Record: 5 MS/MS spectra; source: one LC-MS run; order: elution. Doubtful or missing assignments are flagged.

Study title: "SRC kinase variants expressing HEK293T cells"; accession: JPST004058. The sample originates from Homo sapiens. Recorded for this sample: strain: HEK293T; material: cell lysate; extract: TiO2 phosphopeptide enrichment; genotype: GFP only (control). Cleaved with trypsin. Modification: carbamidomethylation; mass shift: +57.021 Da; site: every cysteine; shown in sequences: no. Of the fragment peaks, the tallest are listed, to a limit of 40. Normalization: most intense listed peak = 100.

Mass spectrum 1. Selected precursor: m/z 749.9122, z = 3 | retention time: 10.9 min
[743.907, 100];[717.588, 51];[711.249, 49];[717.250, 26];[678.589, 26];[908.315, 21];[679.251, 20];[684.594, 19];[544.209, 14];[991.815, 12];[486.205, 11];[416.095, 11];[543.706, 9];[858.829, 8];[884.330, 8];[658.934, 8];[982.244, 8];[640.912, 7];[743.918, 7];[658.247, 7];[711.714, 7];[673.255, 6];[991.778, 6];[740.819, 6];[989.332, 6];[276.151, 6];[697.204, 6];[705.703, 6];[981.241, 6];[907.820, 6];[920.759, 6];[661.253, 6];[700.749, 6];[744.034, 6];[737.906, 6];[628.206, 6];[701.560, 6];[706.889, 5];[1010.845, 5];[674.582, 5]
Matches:
- EHS[+79.9663]PDS[+79.9663]DAYNS[+79.9663]GDDKNEK [unlikely, 30%]
- EHS[+79.9663]PDSDAY[+79.9663]NS[+79.9663]GDDKNEK [unlikely, 5%]
These differ only in where the modification sits.
Fragment annotation for the first candidate: 276.15 is y2; 543.71 is y9²⁺; 907.82 is y15²⁺; 858.83 is y15-H3PO4²⁺; 1010.85 is y17-H3PO4²⁺; 416.10 is b3-H2O; 981.24 is b8-H2O; 920.76 is b15-H2O²⁺; 717.25 is precursor-H3PO4³⁺; 743.91 is precursor-H2O³⁺; 717.59 is precursor-H3PO4³⁺+i; 982.24 is b8-H2O+i

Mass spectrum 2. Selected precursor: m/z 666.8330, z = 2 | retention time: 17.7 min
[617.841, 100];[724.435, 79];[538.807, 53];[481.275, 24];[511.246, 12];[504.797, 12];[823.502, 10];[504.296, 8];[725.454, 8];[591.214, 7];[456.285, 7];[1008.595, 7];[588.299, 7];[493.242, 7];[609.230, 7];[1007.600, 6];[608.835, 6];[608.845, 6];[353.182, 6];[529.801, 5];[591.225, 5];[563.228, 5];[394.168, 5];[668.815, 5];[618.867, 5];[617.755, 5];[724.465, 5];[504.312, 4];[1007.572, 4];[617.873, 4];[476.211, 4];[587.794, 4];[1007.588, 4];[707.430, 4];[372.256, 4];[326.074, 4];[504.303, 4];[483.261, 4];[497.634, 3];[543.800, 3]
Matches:
- SAS[+79.9663]PSVPGPTKPK [possible, 60%]
Fragment annotation: 372.26 is y3; 724.44 is y7; 823.50 is y8; 1007.59 is y10; 504.30 is y10²⁺; 587.79 is y11²⁺; 326.07 is b3; 609.23 is b6; 456.29 is y4-NH3; 538.81 is y11-H3PO4²⁺; 511.25 is b6-H3PO4; 591.21 is b6-H2O; 617.84 is precursor-H3PO4²⁺; 353.18 is int PGPT; 481.28 is int PGPTK

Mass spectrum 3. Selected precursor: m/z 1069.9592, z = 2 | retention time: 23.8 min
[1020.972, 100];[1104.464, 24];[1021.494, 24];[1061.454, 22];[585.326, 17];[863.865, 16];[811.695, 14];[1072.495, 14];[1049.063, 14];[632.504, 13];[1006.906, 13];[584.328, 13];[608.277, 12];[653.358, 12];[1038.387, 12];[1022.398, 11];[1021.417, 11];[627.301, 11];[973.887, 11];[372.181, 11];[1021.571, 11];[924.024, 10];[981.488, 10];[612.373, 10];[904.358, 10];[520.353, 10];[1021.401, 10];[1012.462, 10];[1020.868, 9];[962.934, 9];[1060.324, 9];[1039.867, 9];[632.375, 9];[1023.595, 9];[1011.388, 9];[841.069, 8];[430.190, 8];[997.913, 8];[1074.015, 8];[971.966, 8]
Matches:
- IEEVLSPEGS[+79.9663]PSKS[+79.9663]PS[+79.9663]KK [unlikely, 15%]
- IEEVLS[+79.9663]PEGSPSKS[+79.9663]PS[+79.9663]KK [unlikely, 10%]
- IEEVLS[+79.9663]PEGS[+79.9663]PSKS[+79.9663]PSKK [unlikely, 5%]
These differ only in where the modification sits.
Fragment annotation for the first candidate: 372.18 is b3; 584.33 is b5; 608.28 is y5-H3PO4; 904.36 is y7-NH3; 653.36 is b6-H2O; 1020.97 is precursor-H3PO4²⁺; 1061.45 is precursor-NH3²⁺

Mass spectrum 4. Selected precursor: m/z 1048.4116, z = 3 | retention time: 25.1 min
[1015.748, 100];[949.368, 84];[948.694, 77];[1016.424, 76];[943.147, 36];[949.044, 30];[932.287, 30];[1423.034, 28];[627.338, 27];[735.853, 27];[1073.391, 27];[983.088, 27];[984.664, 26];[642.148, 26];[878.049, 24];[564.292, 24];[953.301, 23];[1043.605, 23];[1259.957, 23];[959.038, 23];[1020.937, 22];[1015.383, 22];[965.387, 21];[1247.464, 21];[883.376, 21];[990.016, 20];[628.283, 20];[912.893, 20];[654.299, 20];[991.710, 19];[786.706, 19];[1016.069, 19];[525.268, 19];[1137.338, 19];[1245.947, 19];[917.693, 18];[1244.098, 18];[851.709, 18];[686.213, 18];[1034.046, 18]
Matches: unidentified

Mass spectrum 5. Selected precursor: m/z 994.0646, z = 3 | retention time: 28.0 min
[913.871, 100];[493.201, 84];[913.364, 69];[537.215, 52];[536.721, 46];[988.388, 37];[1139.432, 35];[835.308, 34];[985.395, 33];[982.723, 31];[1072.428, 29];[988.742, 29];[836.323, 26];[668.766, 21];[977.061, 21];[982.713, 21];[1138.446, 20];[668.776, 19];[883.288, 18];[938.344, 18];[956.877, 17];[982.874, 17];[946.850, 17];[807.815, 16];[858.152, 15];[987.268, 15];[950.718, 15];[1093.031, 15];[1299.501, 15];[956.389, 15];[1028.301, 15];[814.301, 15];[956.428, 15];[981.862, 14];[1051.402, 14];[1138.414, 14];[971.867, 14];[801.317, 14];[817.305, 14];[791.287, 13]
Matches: not identified